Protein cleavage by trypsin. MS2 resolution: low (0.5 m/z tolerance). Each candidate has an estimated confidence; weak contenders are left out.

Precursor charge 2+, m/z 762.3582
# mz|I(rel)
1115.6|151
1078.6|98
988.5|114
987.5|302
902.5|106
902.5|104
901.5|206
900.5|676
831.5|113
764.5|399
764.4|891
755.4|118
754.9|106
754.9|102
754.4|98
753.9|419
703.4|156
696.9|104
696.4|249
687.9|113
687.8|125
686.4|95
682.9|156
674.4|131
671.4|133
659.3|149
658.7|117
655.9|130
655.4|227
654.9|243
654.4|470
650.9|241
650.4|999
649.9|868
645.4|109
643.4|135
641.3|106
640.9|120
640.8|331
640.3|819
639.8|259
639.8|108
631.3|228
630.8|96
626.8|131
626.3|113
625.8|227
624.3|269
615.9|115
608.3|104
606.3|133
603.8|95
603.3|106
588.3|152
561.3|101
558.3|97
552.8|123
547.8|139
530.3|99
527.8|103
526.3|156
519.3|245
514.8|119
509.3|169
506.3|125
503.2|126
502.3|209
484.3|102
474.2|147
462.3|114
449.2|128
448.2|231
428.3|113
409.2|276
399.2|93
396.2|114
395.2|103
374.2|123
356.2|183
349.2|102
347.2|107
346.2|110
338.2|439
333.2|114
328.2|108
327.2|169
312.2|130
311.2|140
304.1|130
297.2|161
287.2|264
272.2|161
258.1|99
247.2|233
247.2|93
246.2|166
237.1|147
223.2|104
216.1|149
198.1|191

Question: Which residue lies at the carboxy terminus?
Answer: Asparagine (N).

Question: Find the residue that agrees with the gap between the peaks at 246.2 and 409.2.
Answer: The observed gap, 163.0, agrees with the residue mass of tyrosine (Y), 163.1.

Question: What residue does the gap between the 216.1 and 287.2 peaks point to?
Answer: The gap equals 71.1 and corresponds to alanine (A), which has a residue mass of 71.0.

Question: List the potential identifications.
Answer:
1. SAGASYSPSHGLYIN (confidence 0.99)

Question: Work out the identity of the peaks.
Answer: 900.5 y8, 987.5 y9, 409.2 y3, 624.3 b7, 287.2 b4, 519.3 b6-H2O, 901.5 y8 M+1, 198.1 b3-H2O, 356.2 b5-H2O, 509.3 a6, 246.2 y2, 703.4 b8-H2O, 1115.6 b12, 216.1 b3, 606.3 b7-H2O, 374.2 b5, 988.5 y9 M+1, 346.2 a5

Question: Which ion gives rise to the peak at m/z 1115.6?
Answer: The m/z 1115.6 peak is b12, meaning the first 12 residues (SAGASYSPSHGL), charge 1+.

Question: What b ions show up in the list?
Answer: b3, b4, b5, b7 and b12.